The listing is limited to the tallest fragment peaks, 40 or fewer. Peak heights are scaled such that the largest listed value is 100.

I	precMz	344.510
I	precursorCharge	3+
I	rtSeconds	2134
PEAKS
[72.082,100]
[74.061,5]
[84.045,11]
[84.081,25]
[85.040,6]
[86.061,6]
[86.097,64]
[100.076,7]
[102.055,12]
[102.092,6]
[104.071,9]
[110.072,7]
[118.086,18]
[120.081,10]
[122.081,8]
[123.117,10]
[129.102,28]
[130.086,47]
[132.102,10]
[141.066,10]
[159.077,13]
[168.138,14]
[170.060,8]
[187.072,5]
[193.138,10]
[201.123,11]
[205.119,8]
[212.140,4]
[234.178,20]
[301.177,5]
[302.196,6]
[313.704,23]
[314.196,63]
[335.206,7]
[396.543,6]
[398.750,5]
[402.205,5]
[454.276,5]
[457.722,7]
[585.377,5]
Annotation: 118.086 is y1 +V, 454.276 is y4 +HAK, 301.177 is y5^2 +F, 402.205 is y7^2 +SD, 457.722 is b8^2, 100.076 is y1-18, 201.123 is a2, 72.082 is immonium V, 84.045 is immonium E-18, 84.081 is immonium K-17, 102.055 is immonium E, 110.072 is immonium H, 120.081 is immonium F
Suggested sequence: VESDFHAKV (prob. 0.99)
PTMs: none
Formula: C46H70N12O15
Monoisotopic mass: 1030.5084 Da
Protein: Terminal uridylyltransferase 4 (TUT4, Q5TAX3)
Precursor neutral mass: 1030.508 Da

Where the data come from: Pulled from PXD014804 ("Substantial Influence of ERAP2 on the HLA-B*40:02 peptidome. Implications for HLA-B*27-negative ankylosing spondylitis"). The sample was sourced from Homo sapiens. Recorded for this sample: strain: HMy2.C1R transfected with HLA-B*40:02; material: B lymphoblastoid cells; extract: HLA class I-bound peptides (W6/32 immunoaffinity, acid elution). Undigested sample; no protease applied. Fragment spectra were generated by HCD and measured on Q Exactive.